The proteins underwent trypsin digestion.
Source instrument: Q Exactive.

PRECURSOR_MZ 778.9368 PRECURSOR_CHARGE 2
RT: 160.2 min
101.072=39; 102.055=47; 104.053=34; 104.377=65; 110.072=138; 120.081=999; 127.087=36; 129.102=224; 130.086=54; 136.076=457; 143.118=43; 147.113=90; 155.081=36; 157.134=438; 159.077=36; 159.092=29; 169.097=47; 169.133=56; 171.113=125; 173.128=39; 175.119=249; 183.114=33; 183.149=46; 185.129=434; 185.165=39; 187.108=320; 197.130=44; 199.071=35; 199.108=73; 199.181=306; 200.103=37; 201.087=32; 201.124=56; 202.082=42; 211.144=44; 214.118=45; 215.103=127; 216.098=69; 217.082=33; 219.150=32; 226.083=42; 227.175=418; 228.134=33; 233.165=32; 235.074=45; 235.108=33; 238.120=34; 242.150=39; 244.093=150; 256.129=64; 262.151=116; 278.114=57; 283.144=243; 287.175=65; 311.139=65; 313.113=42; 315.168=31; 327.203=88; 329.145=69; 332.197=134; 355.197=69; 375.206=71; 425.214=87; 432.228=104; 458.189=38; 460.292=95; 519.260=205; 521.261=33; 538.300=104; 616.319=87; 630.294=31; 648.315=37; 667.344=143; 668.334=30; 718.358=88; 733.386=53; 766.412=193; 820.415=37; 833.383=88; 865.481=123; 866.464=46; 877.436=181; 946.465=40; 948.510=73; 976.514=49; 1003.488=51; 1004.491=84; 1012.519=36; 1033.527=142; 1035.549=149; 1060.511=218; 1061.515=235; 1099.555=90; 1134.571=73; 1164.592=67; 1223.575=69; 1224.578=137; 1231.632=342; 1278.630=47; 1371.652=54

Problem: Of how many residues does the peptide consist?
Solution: Peptide length = 16 residues.

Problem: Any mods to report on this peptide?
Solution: Negative.

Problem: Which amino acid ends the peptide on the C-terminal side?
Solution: R = arginine.

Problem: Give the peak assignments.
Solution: {"175.119": "y1", "199.181": "a2", "227.175": "b2", "460.292": "y4", "616.319": "y13^2+", "733.386": "y7", "820.415": "y8", "877.436": "y9", "976.514": "y10", "1033.527": "y11", "1134.571": "y12", "1231.632": "y13"}

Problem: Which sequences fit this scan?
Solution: IIVPTGVGSGTDLTAR
Conf.: 99%
Probable co-eluting peptide: DVNESM[+15.9949]VVELYSR, charge 2, m/z 778.87; its peaks: b2 215.103, y2 262.151, b3 329.145, y3 425.214, b4 458.189, y4 538.300, y5 667.344, y6 766.412, y7 865.481, y8 1012.519, y9 1099.555